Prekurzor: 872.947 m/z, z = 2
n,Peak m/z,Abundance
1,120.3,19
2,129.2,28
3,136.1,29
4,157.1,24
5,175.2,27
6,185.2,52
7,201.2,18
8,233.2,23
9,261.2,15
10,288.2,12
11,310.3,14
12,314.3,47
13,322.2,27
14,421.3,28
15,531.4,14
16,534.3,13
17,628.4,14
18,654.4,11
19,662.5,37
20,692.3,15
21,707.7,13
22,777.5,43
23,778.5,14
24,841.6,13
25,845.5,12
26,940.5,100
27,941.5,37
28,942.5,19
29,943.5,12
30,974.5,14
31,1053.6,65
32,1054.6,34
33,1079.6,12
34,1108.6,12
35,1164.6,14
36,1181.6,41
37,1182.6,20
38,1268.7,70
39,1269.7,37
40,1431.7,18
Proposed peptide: IAEYSQLYDQIVFR
Chance of being right: 0.99
Mods: none | Monoisotopic mass: 1743.8832 Da | Explained intensity: 76% | Backbone bonds with an ion: 12 of 13 | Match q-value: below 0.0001 | Species: Mus musculus | Measured neutral mass: 1743.879 Da | Order not shown by the fragments: I1-A2
Peak identities: 175.2 y1 | 322.2 y2 | 421.3 y3 | 534.3 y4 | 662.5 y5 | 777.5 y6 | 940.5 y7 | 1053.6 y8 | 1181.6 y9 | 1268.7 y10 | 1431.7 y11 | 185.2 b2 | 314.3 b3 | 692.3 b6 | 1164.6 y9-NH3 | 157.1 a2 or y1-H2O | 120.3 imm. F | 136.1 imm. Y | 778.5 y6 isotope | 941.5 y7 isotope | 1054.6 y8 isotope | 1182.6 y9 isotope | 1269.7 y10 isotope

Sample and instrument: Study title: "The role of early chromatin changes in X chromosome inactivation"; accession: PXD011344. In terms of species, the sample is from Mus musculus. Experimental condition: strain: TX1072 female embryonic stem cell line or derived clone; material: embryonic stem cell nuclear extract; extract: anti-FLAG immunoprecipitation, on-bead digest. Proteolytic enzyme: trypsin. The mass spectrometer used was Orbitrap Fusion, with HCD as the fragmentation method. Low-resolution MS/MS; allow 0.5 m/z on fragment masses.